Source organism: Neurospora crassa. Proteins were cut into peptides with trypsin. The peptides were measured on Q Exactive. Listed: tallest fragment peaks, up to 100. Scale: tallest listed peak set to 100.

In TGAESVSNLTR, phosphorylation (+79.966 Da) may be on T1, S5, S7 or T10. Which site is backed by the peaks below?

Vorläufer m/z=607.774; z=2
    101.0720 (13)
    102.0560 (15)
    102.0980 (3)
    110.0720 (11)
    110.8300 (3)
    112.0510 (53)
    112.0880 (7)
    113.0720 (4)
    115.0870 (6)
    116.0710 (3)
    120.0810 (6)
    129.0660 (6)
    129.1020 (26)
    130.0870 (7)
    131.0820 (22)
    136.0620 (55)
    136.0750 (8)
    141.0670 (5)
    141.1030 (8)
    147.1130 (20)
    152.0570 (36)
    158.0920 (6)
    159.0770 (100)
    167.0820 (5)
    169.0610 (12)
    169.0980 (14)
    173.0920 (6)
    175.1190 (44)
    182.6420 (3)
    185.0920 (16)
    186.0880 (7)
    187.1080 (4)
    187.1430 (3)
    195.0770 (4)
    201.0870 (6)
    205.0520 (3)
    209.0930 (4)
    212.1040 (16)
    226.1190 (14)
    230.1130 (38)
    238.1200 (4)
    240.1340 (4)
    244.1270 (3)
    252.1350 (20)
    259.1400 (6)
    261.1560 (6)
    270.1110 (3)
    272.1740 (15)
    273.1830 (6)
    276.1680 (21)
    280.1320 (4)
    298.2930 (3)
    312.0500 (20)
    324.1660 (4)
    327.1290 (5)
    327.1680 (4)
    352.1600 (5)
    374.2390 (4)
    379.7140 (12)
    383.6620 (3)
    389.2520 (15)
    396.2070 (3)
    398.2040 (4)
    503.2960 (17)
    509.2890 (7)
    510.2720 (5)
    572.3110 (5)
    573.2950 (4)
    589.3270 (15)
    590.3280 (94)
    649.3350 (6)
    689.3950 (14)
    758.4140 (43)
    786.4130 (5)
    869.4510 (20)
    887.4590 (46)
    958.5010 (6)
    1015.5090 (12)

It is on S5, making the peptide TGAES[Phospho]VSNLTR. y(5) at 590.3280 and y(6) at 689.3950: consistent with S5, not with S7. The ions b(2) at 159.0770 and b(3) at 230.1130 fit S5 and not T1. Ion evidence (y(2) at 276.1680, y(4) at 503.2960 and y(5) at 590.3280) fits S5, not T10.

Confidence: 99%
Assigned peaks:
175.1190	y(1)
276.1680	y(2)
389.2520	y(3)
503.2960	y(4)
590.3280	y(5)
689.3950	y(6)
159.0770	b(2)
230.1130	b(3)
158.0920	y(1)-NH3
259.1400	y(2)-NH3
758.4140	y(7)-H3PO4
379.7140	y(7)-H3PO4^2
887.4590	y(8)-H3PO4
958.5010	y(9)-H3PO4
141.0670	b(2)-H2O
212.1040	b(3)-H2O
131.0820	a(2)
101.0720	internal GA-CO
129.0660	internal GA
169.0980	internal VS-H2O
173.0920	internal AE-CO
187.1080	internal VS
201.0870	internal AE
102.0560	Imm-E
112.0880	Imm-R-NH3